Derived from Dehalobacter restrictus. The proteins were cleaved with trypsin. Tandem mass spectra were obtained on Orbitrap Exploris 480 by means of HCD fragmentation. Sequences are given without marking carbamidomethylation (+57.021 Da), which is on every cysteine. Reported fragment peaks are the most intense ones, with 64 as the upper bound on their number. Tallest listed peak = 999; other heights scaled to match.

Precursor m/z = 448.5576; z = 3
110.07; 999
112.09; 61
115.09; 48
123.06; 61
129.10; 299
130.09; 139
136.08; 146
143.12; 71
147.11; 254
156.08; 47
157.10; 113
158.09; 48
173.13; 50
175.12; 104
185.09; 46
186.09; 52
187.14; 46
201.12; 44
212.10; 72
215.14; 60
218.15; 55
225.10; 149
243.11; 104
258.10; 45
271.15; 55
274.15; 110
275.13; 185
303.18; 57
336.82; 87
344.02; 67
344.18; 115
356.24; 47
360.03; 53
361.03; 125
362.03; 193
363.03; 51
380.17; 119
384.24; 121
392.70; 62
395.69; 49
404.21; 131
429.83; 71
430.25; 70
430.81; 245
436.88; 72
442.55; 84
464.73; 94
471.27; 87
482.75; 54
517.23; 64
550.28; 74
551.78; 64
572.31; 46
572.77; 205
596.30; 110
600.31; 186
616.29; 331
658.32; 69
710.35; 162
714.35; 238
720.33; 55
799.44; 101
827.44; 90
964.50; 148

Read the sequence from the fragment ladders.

The precursor ion at m/z 448.5576 carries charge 3+, so its neutral mass is 1342.651 Da.

y series from the C-terminal end, starting value H2O + H+ (19.018):
y2 243.11: +224.09 = possibly H + S (order not shown)
y3 380.17: +137.06 = H
y4 517.23: +137.06 = H
Delta (MH+ - last y): 826.43 = a stretch that the mass alone does not identify

Here is the b series, read from the N-terminus and starting from a proton (1.007):
b2 271.15: +270.14 = possibly N + R (order not shown)
b3 384.24: +113.09 = L/I
b4 471.27: +87.03 = S
b5 600.31: +129.04 = E
b6 714.35: +114.04 = N
b7 827.44: +113.09 = L/I
b8 964.50: +137.06 = H
Whole peptide (MH+, less water) minus the last b ion: 361.15 = a stretch that the mass alone does not identify

These steps get as far as [270.14]LSENLHH[224.09], leaving the gaps open. Any L could be I.

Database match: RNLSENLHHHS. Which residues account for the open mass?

Gap 270.14 -> RN (270.144)
Gap 224.09 -> HS (224.091)
Whole peptide: calculated 1342.649 Da, measured 1342.651.

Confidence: firm, 99%
What each peak is: 243.11 is y(2) +HS; 380.17 is y(3) +H; 517.23 is y(4) +H; 271.15 is b(2) +RN; 384.24 is b(3) +L; 471.27 is b(4) +S; 600.31 is b(5) +E; 714.35 is b(6) +N; 827.44 is b(7) +L; 964.50 is b(8) +H; 482.75 is b(8) 2+; 225.10 is y(2)-H2O; 356.24 is a(3); 572.31 is a(5); 799.44 is a(7); 442.55 is parent-H2O 3+; 110.07 is immonium H; 112.09 is immonium R-NH3